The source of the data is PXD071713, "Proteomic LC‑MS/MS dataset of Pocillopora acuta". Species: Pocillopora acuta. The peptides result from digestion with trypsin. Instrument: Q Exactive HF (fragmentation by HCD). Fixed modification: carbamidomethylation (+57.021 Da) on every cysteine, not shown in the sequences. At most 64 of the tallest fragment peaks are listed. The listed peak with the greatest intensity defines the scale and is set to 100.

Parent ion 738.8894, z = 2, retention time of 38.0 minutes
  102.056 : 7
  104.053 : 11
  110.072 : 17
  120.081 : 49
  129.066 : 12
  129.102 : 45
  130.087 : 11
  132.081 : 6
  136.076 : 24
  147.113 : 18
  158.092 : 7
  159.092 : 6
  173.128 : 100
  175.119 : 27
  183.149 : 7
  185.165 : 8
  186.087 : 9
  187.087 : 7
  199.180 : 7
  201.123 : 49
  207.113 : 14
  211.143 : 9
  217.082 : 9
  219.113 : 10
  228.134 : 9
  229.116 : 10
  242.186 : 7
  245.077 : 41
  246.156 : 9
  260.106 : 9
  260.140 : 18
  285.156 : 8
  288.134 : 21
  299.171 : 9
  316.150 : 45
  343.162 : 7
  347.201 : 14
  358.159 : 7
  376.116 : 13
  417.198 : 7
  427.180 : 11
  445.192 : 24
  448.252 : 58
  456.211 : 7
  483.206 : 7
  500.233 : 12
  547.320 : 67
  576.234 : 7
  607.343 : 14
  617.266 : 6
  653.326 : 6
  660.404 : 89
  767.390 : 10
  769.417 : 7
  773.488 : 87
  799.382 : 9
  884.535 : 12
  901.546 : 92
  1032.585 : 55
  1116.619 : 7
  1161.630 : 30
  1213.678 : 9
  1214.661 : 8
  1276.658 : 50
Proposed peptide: SLDEMQLLVTTAR
ID confidence: 99%
Monoisotopic mass: 1475.7654 Da
Intensity explained: 67%
Measured neutral mass: 1475.764 Da
Stretches of unproven order: S1-L2
Peak labels:
* 102.056 = Imm-E
* 104.053 = Imm-M
* 158.092 = y1-17
* 173.128 = a2
* 175.119 = y1
* 201.123 = b2
* 217.082 = int(DE-28)
* 245.077 = int(DE)
* 246.156 = y2
* 260.106 = int(MQ)
* 316.150 = b3
* 347.201 = y3
* 358.159 = int(LDE)
* 376.116 = int(DEM)
* 417.198 = a4
* 427.180 = b4-18
* 445.192 = b4
* 448.252 = y4
* 547.320 = y5
* 576.234 = b5
* 660.404 = y6
* 773.488 = y7
* 901.546 = y8
* 1032.585 = y9
* 1161.630 = y10
* 1276.658 = y11